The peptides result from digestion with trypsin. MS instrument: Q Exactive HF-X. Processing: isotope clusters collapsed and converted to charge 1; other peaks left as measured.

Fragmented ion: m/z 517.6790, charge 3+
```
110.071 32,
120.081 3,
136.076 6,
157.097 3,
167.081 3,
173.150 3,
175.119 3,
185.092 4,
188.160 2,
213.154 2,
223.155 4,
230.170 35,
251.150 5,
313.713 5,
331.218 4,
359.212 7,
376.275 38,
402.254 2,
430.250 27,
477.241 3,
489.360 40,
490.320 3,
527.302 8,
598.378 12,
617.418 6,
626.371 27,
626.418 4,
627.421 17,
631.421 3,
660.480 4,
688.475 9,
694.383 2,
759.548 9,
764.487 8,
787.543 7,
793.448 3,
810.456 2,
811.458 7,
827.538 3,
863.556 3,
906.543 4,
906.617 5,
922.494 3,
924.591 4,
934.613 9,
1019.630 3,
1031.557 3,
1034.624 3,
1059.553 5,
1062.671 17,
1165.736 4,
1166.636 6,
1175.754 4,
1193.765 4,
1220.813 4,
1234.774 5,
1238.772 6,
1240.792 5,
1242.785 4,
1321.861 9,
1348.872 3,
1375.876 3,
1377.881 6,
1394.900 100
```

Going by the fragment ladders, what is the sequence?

Taking the precursor at m/z 517.6790 with its charge of 3+, we get a neutral mass of 1550.015 Da.

y ladder (C-terminus first), start = water + proton (19.018):
y1 376.275: +357.257 = K(+229.16)
y2 489.360: +113.085 = L/I
y3 617.418: +128.058 = Q
y4 764.487: +147.069 = F
y5 863.556: +99.069 = V
y6 1220.813: +357.257 = K(+229.16)
Gap from the last y ion to MH+: 330.21 = T with the terminal +229.16

b ladder, starting at 1.007 for a proton, read from the N-terminus:
b1 331.218: +330.211 = T with the terminal +229.16
b2 688.475: +357.257 = K(+229.16)
b3 787.543: +99.068 = V
b4 934.613: +147.070 = F
b5 1062.671: +128.058 = Q
b6 1175.754: +113.083 = L/I
Step from the last b ion to MH+ less water: 357.26 = K(+229.16)

The matching sequence is [TMT6plex]-TK[TMT6plex]VFQLK[TMT6plex], which has a calculated mass of 1550.016 Da. The steps do not tell L from I, so the letters chosen there are not shown by the ladders.

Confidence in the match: near certain, 99%
Fragment matches:
376.28  y1
489.36  y2
617.42  y3
764.49  y4
863.56  y5
1220.81  y6
331.22  b1
688.48  b2
787.54  b3
934.61  b4
1062.67  b5
1175.75  b6
660.48  a2
759.55  a3
906.62  a4
120.08  imm. F
230.17  intact tag